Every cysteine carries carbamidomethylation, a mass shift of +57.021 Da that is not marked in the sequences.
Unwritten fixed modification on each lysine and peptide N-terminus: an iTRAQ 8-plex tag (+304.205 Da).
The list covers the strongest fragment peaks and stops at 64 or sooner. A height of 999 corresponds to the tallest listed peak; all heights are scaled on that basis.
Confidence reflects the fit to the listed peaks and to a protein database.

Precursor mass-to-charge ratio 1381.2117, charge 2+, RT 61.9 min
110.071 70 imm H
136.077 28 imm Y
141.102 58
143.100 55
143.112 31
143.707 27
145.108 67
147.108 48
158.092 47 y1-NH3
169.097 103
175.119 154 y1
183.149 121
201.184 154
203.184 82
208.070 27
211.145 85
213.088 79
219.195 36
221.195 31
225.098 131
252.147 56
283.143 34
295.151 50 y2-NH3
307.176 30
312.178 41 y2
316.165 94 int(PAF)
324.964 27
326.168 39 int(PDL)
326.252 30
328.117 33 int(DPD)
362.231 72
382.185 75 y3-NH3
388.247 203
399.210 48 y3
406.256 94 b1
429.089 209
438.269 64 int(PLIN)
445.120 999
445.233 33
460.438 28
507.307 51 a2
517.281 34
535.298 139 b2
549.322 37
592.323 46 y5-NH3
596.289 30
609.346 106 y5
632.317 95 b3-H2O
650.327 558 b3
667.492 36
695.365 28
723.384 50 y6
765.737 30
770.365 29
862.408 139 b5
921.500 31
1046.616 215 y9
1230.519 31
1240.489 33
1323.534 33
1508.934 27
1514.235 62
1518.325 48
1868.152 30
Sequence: TEDPDLPAFYFDPLINPISHR (confident, 99%)
Mods: only the fixed ones
Elemental formula: C121[13C]7H189N30[15N]O37
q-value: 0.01
Source protein: Pre-mRNA-processing-splicing factor 8 (Prpf8, G3V6H2)

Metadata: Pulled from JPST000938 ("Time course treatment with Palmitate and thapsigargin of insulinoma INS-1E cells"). Derived from Rattus rattus. Sample conditions: material: INS-1E insulinoma cells; strain: INS-1E. Digestion was done with trypsin. Acquired on LTQ Orbitrap Velos with HCD.